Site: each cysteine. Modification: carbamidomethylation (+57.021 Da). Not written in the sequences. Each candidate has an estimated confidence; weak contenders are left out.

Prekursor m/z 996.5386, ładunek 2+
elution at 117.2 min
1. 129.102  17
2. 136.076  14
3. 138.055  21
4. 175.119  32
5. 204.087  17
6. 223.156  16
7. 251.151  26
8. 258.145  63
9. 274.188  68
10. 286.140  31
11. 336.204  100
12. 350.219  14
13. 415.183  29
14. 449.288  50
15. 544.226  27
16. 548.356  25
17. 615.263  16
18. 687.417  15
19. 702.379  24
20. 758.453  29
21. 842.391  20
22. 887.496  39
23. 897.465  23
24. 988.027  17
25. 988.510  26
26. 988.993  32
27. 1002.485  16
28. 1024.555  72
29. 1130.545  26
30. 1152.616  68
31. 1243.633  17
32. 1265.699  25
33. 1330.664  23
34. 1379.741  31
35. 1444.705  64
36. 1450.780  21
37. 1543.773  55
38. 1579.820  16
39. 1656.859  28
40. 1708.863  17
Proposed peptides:
1. VVHLVNSIQNADIAEDVR | 99%
Modified residues: none
Error: +9.6 ppm
Share of listed intensity explained: 52%
Bonds covered: 11 of 17
From protein: TOG domain-containing protein (A0A8R2M1S6)
Protein's organism: Bombyx mori
Order not fixed by the main ion series: N10-D12, I13-D16
Annotation:
y1 175.119
int. HL-CO 223.156
int. HL 251.151
y2 274.188
b3 336.204
int. VHL 350.219
int. AEDV 415.183
b4 449.288
b5 548.356
y6 702.379
y16(2+) 897.465
parent-NH3(2+) 988.027
y9 1002.485
y10 1130.545
y11 1243.633
y12 1330.664
y13 1444.705
y14 1543.773
y15 1656.859

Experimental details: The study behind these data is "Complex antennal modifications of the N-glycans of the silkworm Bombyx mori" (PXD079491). The sample derives from Bombyx mori. Sample details: extract: HILIC glycopeptide enrichment, trypsin in-solution digest. Protease: trypsin. Which instrument and fragmentation? Q Exactive HF and HCD.